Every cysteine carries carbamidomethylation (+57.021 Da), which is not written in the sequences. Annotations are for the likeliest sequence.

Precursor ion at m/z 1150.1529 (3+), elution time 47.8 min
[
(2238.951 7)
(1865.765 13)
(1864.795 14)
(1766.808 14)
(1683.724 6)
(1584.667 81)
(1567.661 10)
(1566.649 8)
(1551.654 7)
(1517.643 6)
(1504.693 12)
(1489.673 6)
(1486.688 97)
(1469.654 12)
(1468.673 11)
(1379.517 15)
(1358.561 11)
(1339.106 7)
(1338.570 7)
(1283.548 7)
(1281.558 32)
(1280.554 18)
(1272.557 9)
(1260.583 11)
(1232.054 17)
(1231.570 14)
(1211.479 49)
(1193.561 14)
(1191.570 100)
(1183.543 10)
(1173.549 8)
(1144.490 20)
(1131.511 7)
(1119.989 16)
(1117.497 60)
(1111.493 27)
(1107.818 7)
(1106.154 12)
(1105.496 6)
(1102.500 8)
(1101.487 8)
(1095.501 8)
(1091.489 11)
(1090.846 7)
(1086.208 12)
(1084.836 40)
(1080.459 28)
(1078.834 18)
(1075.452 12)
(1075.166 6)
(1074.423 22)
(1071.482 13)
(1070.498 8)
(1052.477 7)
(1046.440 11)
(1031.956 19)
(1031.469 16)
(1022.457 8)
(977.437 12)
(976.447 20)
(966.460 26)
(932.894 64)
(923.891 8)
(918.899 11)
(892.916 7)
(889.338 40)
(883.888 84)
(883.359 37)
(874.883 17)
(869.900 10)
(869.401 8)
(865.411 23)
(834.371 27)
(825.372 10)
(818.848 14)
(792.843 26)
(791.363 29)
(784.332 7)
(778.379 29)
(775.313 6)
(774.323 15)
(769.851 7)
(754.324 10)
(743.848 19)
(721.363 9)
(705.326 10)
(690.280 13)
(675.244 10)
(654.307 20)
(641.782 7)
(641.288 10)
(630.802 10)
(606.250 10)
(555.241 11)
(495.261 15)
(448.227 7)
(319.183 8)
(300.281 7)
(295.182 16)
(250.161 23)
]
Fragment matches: 250.161 b2; 295.182 y2; 319.183 b3-H3PO4; 448.227 b4-H3PO4; 495.261 y4; 555.241 internal PAQEE; 606.250 b10++; 630.802 y12-H3PO4++; 641.288 b12-H3PO4++; 654.307 internal PAQEEV; 675.244 b5; 690.280 b12++; 705.326 b13-H3PO4++; 721.363 y6; 743.848 y14-H3PO4++; 754.324 b13++; 769.851 b14-H3PO4++; 774.323 b6; 778.379 y7; 784.332 y14-NH3++; 791.363 b7-H3PO4; 792.843 y14++; 818.848 b14++; 834.371 b15-H3PO4++; 865.411 y8; 883.359 b15++; 889.338 b7; 923.891 b16-H2O++; 932.894 b16++; 966.460 y9; 976.447 b9-H3PO4; 1070.498 y20-H3PO4++; 1074.423 b9; 1080.459 b19-H3PO4++; 1117.497 parent-H3PO4+++; 1144.490 parent-NH3+++; 1173.549 y11-H2O; 1191.570 y11; 1211.479 b10; 1231.570 y23-H3PO4++; 1260.583 y12-H3PO4; 1280.554 y23++; 1358.561 y12; 1486.688 y14-H3PO4; 1566.649 y14-H2O; 1567.661 y14-NH3; 1584.667 y14; 1683.724 y15; 1766.808 b16-H3PO4; 1864.795 b16
Candidate: R[Label:13C(6)]SS[Phospho]EEVDGQHPAQEEVPES[Phospho]PQTSGPEAENR[Label:13C(6)] [probable, 85%]; else R[Label:13C(6)]S[Phospho]SEEVDGQHPAQEEVPES[Phospho]PQTSGPEAENR[Label:13C(6)] [unlikely, 15%]
Modified residues: a heavy SILAC label on R1, phosphorylation on S3, phosphorylation on S19 and a heavy SILAC label on R30; Calculated monoisotopic mass: 3447.4292 Da; Precursor error: +2.2 ppm; Matched intensity: 64%; Bond coverage: 19 of 29; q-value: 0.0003; Protein match: CapZ-interacting protein (RCSD1, Q6JBY9); Protein positions: 266-295; Protein's organism: Homo sapiens; Measured neutral mass: 3447.437 Da; Order not fixed by the main ion series: R1-S2, S3-E5, G8-Q9, P11-A12, P17-E18, P20-Q21, P25-E26, A27-E28, N29-R30

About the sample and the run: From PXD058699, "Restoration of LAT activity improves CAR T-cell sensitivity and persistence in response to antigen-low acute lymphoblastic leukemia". organism=Homo sapiens. Experimental condition: strain: Jurkat (CD22BBz CAR clone) co-incubated with NALM6; material: cells; time: 15 min co-incubation; extract: phosphopeptides (TiO2 and Fe-NTA enrichment); fraction: high pH fraction 5. The peptides result from digestion with trypsin. The mass spectrometer used was Q Exactive HF-X, with HCD as the fragmentation method.